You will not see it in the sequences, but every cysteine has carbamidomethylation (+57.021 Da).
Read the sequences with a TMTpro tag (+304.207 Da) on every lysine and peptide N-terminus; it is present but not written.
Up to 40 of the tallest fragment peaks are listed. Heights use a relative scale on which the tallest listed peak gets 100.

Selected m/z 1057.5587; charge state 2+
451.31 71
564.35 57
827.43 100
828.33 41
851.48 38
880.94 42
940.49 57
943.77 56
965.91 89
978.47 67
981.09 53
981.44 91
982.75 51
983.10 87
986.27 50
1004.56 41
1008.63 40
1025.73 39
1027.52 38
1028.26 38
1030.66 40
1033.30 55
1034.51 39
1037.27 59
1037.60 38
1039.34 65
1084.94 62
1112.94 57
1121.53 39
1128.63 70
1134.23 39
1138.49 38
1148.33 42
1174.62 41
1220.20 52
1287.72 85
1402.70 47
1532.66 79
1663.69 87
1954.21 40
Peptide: MEFDICYTSVLK - 0.99
Elemental formula: C83[13C]14H154N16[15N]4O27S2 | Theoretical neutral mass: 2113.1085 Da | Mass error: -2.7 ppm | Backbone bonds with an ion: 6 of 11 | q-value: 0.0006
Fragment assignments: y1+ = 451.31; y2+ = 564.35; b4+ = 827.43; b4+ isotope = 828.33; y5+ = 851.48; b5+ = 940.49; y7+ = 1174.62; y8+ = 1287.72; y9+ = 1402.70; b10-H2O+ = 1532.66; b11+ = 1663.69

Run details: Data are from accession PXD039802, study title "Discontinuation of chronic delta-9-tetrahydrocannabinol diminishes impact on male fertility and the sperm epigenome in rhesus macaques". Source species: Macaca mulatta. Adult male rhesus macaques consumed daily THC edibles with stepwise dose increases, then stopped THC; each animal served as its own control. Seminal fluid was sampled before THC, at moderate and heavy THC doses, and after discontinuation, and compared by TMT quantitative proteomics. Sample details: run type: fraction series; material: seminal fluid; mixed conditions: pre-THC, moderate THC, heavy THC and post-discontinuation samples plus pooled reference. The proteins had been digested by trypsin. Which instrument? Orbitrap Fusion. Fragment tolerance: 0.5 m/z.